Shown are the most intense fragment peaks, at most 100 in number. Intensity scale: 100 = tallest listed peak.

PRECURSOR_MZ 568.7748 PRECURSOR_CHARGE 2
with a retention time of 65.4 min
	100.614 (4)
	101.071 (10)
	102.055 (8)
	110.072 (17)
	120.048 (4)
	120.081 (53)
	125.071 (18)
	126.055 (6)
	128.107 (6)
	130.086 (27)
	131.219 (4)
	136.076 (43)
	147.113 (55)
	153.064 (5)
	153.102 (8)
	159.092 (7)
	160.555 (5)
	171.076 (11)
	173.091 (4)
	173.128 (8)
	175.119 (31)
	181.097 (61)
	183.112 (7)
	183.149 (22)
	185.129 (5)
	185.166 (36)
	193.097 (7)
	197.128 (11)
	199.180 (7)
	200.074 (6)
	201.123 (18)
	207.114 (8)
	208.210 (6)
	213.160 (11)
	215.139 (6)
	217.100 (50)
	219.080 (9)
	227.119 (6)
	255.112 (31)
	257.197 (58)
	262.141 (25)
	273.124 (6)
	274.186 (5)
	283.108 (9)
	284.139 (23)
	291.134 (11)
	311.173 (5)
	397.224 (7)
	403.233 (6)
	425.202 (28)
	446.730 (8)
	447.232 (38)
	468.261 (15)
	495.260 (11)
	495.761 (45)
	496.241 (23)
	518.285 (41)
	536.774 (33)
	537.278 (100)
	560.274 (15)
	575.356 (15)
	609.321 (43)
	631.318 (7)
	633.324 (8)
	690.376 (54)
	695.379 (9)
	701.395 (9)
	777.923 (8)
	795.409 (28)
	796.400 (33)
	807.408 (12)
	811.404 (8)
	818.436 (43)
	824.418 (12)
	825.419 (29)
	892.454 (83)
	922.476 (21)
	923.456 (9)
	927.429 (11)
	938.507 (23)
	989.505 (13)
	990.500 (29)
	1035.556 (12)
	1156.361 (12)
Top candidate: M[Oxidation]PPWLAYDK, probability 0.99
Elemental formula: C54H77N11O14S | Monoisotopic mass: 1135.5372 Da | Precursor mass error: -1.9 ppm | Share of listed intensity explained: 35% | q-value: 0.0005 | Neutral mass: 1135.535 Da | Residues the ladder does not order: none
Matched peaks: 147.113 = y1 | 262.141 = y2 | 425.202 = y3 | 496.241 = y4 | 609.321 = y5 | 795.409 = y6 | 892.454 = y7 | 446.730 = y7 2+ | 989.505 = y8 | 495.260 = y8 2+ | 130.086 = y1-NH3 | 181.097 = b2-CH4SO | 120.048 = a1 | 217.100 = a2 | 536.774 = precursor-CH4SO 2+ | 560.274 = precursor-NH3 2+ | 397.224 = int. PWL | 468.261 = int. PWLA | 136.076 = imm Y | 159.092 = imm W

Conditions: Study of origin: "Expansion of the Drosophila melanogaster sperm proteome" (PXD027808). Organism(s): Drosophila melanogaster. The protease used was trypsin. Measurements were performed with Q Exactive as the instrument.